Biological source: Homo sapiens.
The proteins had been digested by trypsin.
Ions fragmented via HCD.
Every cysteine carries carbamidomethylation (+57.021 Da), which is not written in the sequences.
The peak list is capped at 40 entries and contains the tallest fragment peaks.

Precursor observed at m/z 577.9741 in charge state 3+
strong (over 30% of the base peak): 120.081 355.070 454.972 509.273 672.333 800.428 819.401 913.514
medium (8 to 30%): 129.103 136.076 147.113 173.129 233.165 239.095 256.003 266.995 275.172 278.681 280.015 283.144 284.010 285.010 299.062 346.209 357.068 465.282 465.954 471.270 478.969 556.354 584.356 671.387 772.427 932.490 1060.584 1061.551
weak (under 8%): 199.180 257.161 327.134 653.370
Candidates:
#1 N(deam)LKNISELFYYAQK 0.55
#2 NLKN(deam)ISELFYYAQK 0.35
From protein: Mitochondrial Rho GTPase 1 (RHOT1, Q8IXI2)
Measured neutral mass: 1730.900 Da
Fragment assignments, taking the likeliest candidate:
120.081 imm(F)
129.103 y1-H2O
136.076 imm(Y)
147.113 y1
257.161 y2-H2O
275.172 y2
327.134 YY internal
346.209 y3
509.273 y4
653.370 b6-H2O
672.333 y5
772.427 a7
800.428 b7
819.401 y6
913.514 b8
932.490 y7
1060.584 b9
1061.551 y8